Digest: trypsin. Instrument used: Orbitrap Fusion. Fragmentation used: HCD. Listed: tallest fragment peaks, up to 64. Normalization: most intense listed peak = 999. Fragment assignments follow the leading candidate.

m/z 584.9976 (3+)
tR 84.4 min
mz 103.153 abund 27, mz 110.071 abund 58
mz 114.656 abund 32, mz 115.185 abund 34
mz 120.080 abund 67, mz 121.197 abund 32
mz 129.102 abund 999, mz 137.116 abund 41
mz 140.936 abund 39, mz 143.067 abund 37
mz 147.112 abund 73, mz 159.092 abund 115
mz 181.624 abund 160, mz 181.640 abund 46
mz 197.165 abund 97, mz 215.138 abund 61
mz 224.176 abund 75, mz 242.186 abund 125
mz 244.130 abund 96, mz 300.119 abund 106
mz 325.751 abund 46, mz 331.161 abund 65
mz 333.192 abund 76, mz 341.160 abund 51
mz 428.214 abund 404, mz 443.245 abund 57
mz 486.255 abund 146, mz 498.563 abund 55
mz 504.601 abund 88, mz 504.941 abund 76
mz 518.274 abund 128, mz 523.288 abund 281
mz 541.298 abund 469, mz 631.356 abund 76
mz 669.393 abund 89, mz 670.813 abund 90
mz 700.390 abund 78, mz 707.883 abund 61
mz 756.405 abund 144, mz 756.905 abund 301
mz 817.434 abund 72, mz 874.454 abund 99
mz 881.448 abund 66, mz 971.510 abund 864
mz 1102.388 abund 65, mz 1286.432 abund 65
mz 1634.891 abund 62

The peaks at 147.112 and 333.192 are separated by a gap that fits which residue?
Peak-to-peak difference 186.080; matches tryptophan (W), residue mass 186.079.

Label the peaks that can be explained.
147.112 -> y1, 333.192 -> y2, 518.274 -> y4, 631.356 -> y5, 817.434 -> y6, 874.454 -> y7, 971.510 -> y8, 486.255 -> y8++, 707.883 -> y12++, 756.405 -> y13++, 242.186 -> b2, 541.298 -> b5, 669.393 -> b6, 129.102 -> y1-H2O, 224.176 -> b2-H2O, 523.288 -> b5-H2O, 244.130 -> internal DK, 300.119 -> internal PSD, 331.161 -> internal SDK, 341.160 -> internal PGW, 428.214 -> internal PSDK, 159.092 -> imm W

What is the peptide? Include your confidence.
KLPSDKIPGWLGQWK
P(correct): 99%

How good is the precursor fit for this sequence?
Calc. m/z 584.9980, error -0.7 ppm.